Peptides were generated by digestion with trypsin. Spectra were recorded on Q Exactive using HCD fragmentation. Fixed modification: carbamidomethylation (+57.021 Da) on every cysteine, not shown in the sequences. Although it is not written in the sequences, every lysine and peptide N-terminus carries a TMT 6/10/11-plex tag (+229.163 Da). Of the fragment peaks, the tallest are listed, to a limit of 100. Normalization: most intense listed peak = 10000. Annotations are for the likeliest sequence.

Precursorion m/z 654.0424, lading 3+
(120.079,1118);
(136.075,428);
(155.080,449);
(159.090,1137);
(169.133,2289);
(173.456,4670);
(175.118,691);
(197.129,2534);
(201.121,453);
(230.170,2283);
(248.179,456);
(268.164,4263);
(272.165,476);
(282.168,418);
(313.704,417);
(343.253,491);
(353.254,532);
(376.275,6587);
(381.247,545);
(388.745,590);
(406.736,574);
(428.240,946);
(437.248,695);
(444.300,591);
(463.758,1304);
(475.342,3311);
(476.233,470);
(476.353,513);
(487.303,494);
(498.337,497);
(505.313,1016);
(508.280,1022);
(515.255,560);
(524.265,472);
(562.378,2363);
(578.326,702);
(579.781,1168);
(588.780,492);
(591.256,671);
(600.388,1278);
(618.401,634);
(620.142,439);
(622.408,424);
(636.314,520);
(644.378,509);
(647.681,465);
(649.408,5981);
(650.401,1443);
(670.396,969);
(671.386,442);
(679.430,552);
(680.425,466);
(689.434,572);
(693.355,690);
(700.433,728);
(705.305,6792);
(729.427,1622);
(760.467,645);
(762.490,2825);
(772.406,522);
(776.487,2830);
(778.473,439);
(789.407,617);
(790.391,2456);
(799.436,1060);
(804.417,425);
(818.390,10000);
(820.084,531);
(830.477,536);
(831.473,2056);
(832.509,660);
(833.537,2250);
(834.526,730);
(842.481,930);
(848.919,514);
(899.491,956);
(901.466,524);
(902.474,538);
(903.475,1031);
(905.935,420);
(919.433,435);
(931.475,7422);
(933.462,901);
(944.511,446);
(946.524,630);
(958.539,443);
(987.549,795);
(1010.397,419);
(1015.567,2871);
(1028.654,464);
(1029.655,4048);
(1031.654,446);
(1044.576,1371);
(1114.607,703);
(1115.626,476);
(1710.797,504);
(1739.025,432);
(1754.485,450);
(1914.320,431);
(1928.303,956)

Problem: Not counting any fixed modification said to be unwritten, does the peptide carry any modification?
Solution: Modifications to report: none.

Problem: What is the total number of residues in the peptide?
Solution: The peptide is 14 residues long.

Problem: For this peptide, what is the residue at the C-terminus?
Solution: Lysine, i.e. K.

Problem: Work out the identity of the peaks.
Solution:
mz,ion
169.133,int(PV-CO)
197.129,int(PV)
201.121,int(IS)
230.170,intact tag
268.164,int(PVA)
376.275,y1
381.247,int(IPVA)
475.342,y2
476.233,b2
562.378,y3
591.256,b3
649.408,y4
705.305,b4
762.490,y5
790.391,a5
818.390,b5
833.537,y6
903.475,a6
931.475,b6
1029.655,y8

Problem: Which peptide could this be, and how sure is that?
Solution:
  DMDNLIPVAISSVK (0.99)
Likely co-fragmented peptide: LTAEQTAALAAALEK (3+, m/z 653.72): b2 444.300, y2 505.313, y3 618.401, b4 644.378, y4 689.434, b8 1015.567